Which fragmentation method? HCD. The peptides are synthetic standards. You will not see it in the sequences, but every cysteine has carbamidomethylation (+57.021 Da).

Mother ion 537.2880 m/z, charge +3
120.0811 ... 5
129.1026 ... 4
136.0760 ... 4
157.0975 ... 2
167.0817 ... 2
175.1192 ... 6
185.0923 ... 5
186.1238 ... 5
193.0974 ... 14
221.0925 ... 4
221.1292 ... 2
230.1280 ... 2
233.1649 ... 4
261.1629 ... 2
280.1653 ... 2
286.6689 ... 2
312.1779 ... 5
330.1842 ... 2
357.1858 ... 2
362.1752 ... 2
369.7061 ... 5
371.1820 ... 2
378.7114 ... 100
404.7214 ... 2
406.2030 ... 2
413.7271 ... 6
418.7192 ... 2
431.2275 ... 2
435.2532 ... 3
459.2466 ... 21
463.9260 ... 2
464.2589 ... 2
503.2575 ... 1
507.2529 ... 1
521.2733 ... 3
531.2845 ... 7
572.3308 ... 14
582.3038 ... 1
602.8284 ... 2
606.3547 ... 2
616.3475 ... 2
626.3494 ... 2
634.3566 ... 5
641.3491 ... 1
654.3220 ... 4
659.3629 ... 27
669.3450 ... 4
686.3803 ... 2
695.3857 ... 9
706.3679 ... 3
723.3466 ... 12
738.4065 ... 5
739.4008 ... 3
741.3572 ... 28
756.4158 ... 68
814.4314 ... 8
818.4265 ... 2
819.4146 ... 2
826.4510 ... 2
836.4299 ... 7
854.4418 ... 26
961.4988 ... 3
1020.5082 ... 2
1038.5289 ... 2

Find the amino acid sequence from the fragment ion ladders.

The uncharged mass of the precursor at m/z 537.2880 (3+) is 1608.842 Da.

y ladder (C-terminus first), start = water + proton (19.018):
y1 175.1192: +156.1014 = R
y2 312.1779: +137.0587 = H
y3 459.2466: +147.0687 = F
y4 572.3308: +113.0842 = L/I
y5 659.3629: +87.0321 = S
y6 756.4158: +97.0529 = P
Spacing between the final y ion and MH+: 853.43 = residues not identified by this step

b fragments, read from the N-terminus, starting with one proton (1.007):
b2 221.0925: +220.0852 = possibly G + Y
b 507.2529: +286.1604 = residues not identified by this step
b 654.3220: +147.0691 = F
b 741.3572: +87.0352 = S
b 854.4418: +113.0846 = L/I
b 1038.5289: +184.0871 = possibly P + S

From these steps alone: <220.0852><286.1604>FSLPSLFHR. Any L could be I.

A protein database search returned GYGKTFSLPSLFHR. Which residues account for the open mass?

Gap 220.0852 -> GY (220.085)
Gap 286.1604 -> GKT (286.164)
The whole peptide comes to 1608.841 Da, against 1608.842 measured.

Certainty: near certain
Peak identities: imm. F 120.0811, imm. Y 136.0760, int. PS-28 157.0975, int. PS-18 167.0817, y1 175.1192, int. PS 185.0923, int. GK 186.1238, a2 193.0974, b2 221.0925, y3^2+ 230.1280, y4^2+ 286.6689, y2 312.1779, y5^2+ 330.1842, b7-18^2+ 362.1752, y6-18^2+ 369.7061, b7^2+ 371.1820, y6^2+ 378.7114, b8-18^2+ 418.7192, y7^2+ 435.2532, y3 459.2466, y12^3+ 463.9260, y12^3+ isotope 464.2589, b5 507.2529, parent-18^3+ 531.2845, y4 572.3308, int. PSLFH 582.3038, y10^2+ 602.8284, y5-18 641.3491, b6 654.3220, y5 659.3629, y12-18^2+ 686.3803, y12^2+ 695.3857, b7-18 723.3466, y6-18 738.4065, b7 741.3572, y6 756.4158, a8 826.4510, b8-18 836.4299, b8 854.4418, b10-18 1020.5082, b10 1038.5289